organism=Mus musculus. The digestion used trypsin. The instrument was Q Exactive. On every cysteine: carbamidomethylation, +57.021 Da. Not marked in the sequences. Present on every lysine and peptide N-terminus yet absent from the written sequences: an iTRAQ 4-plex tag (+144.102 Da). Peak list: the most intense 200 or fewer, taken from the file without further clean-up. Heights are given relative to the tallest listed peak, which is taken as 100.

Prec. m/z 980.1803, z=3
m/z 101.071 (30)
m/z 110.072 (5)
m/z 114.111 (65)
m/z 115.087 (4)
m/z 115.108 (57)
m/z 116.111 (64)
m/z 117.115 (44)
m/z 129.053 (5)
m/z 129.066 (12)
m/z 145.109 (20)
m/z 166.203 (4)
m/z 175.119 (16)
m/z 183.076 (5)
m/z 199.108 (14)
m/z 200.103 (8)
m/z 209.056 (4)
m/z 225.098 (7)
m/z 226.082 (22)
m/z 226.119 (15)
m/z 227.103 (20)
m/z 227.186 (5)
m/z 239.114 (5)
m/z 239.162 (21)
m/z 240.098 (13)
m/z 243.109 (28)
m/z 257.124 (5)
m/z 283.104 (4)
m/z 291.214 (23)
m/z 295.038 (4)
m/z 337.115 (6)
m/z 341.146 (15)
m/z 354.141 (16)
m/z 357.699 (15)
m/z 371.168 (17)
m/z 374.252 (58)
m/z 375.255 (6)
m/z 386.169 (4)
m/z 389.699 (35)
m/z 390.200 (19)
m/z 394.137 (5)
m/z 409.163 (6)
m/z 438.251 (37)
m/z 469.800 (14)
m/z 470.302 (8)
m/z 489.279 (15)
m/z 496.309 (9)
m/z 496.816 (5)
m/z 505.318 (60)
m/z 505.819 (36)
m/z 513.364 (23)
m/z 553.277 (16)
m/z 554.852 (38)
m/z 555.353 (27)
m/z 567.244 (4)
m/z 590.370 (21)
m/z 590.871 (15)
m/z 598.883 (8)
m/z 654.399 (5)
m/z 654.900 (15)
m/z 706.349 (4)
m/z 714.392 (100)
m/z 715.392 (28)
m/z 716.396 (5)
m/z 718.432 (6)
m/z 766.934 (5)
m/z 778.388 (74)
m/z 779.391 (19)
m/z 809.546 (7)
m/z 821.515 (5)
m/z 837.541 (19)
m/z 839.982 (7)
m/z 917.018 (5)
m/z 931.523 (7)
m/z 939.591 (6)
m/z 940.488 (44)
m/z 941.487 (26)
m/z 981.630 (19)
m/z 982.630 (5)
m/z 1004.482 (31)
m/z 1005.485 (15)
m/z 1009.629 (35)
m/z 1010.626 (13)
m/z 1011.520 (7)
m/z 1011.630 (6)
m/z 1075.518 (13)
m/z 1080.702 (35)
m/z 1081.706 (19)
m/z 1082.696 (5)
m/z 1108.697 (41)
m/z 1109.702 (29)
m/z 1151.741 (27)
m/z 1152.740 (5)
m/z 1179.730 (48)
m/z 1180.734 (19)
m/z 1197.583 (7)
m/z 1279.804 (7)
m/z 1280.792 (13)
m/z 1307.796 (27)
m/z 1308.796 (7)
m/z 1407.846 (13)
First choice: VLRPQVTAVAQQNQGEAPEPQDM(ox)K, confident
Mods: oxidation on M23 | Elemental formula: C119[13C]6H208N36[15N]2O41S | Calculated mass: 2937.5222 Da | Share of listed intensity explained: 86% | Protein: Cytoplasmic dynein 1 heavy chain 1 (Dync1h1, Q9JHU4) | Observed mass: 2937.519 Da
Annotation: 714.392 y5-CH4SO, 778.388 y5, 114.111 tag reporter, 116.111 tag reporter, 505.318 b8++, 374.252 y2-CH4SO, 115.108 tag reporter, 1179.730 b10, 117.115 tag reporter, 940.488 y7-CH4SO, 1108.697 b9, 554.852 b9++, 438.251 y2, 505.819 b8++ isotope, 1080.702 a9, 1009.629 b8, 389.699 y5++, 1004.482 y7, 101.071 imm(Q), 1109.702 b9 isotope, 243.109 int QN, 715.392 y5-CH4SO isotope, 1307.796 b11, 555.353 b9++ isotope, 1151.741 a10, 941.487 y7-CH4SO isotope, 513.364 b3, 291.214 y1, 590.370 b10++, 227.103 int PE, 145.109 intact tag, 779.391 y5 isotope, 837.541 b6, 981.630 a8, 1081.706 a9 isotope, 390.200 y5++ isotope, 1180.734 b10 isotope, 371.168 int QQN, 553.277 y3, 489.279 y3-CH4SO, 341.146 int PQD, 357.699 y5-CH4SO++, 1005.485 y7 isotope, 226.119 int PQ, 590.871 b10++ isotope, 469.800 b7++, 199.108 int PE-CO, 1075.518 y8, 1010.626 b8 isotope, 496.309 b8-H2O++, 200.103 int AQ, 470.302 b7++ isotope, 1279.804 a11, 1197.583 y10-CH4SO, 1308.796 b11 isotope, 809.546 a6, 1011.520 y8-CH4SO, 718.432 b12++, 1011.630 b8 2nd isotope, 375.255 y2-CH4SO isotope, 1152.740 a10 isotope, 716.396 y5-CH4SO 2nd isotope, 982.630 a8 isotope, 654.399 b11++, 766.934 b13-NH3++, 257.124 int QQ, 567.244 int PEPQD, 386.169 int QGEA